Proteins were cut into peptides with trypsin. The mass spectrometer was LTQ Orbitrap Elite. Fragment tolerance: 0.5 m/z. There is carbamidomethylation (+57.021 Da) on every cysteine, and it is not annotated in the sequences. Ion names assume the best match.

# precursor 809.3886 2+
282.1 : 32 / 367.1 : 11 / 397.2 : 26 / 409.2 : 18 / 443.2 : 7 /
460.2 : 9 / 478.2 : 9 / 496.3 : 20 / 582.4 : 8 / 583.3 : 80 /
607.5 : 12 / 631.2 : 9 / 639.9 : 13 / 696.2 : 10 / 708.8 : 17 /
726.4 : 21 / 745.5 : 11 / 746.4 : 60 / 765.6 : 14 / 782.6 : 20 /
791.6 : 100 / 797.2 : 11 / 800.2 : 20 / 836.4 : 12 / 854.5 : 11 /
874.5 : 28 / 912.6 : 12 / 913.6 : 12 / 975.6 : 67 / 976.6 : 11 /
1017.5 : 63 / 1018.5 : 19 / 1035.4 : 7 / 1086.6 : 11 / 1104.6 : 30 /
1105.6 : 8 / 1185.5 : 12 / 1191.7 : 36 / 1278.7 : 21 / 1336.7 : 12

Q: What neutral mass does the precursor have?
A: M = (m/z − 1.00728) × 2 = 1616.763 Da.

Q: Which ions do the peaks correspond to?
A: y2+ (282.1); y3+ (397.2); b4-H2O+ (409.2); b5-H2O+ or y4+ (496.3); y5+ (583.3); y11++ (639.9); b7-H2O+ (726.4); y6+ (746.4); b8-H2O+ (854.5); y7+ (874.5); y8+ (975.6); y8+ M+1 (976.6); b9-H2O+ (1017.5); b9+ (1035.4); y9-H2O+ (1086.6); y9+ (1104.6); y10+ (1191.7); y11+ (1278.7); b12+ (1336.7)

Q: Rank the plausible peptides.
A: EPLSSETQYSVDTR(+6) (99%)

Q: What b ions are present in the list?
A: b9 and b12.

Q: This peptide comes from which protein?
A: Phosphatidylinositol 4-phosphate 5-kinase type-1 alpha (PIP5K1A, Q99755), residues 338 to 351; the same sequence is also encoded elsewhere (other genes: 1).